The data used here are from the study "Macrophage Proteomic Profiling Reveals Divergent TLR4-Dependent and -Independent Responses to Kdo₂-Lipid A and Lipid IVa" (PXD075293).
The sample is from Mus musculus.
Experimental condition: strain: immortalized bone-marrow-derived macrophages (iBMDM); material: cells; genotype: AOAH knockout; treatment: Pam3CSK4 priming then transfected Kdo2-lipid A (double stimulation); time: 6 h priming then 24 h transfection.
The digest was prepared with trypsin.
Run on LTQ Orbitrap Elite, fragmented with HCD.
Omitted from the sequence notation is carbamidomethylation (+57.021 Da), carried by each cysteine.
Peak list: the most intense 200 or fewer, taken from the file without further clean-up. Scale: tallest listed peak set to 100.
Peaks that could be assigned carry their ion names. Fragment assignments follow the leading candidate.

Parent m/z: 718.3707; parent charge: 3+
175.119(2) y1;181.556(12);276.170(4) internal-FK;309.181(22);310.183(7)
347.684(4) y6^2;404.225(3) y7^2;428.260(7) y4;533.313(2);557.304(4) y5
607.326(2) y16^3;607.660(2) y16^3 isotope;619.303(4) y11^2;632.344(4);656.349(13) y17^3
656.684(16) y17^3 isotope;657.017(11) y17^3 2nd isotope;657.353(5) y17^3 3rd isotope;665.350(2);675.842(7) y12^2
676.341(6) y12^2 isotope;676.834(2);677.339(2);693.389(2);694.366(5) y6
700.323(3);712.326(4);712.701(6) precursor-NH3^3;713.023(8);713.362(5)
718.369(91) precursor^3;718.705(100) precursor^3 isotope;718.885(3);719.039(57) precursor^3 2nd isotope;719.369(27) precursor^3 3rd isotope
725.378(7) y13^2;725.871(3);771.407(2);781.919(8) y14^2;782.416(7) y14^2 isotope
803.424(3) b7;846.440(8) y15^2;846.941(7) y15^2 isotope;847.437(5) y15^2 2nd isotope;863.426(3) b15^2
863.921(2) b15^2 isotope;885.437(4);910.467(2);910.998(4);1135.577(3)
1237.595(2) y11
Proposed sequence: ADFKELVLSNNDLHEPGVR
Certainty: very strong, 99%
Mods: none | Precursor mass error: -0.5 ppm | Share of listed intensity explained: 81% | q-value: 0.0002 | Organism: Mus musculus | Measured neutral mass: 2152.090 Da | Residues the ladder does not order: A1-D2, S9-D12, P16-V18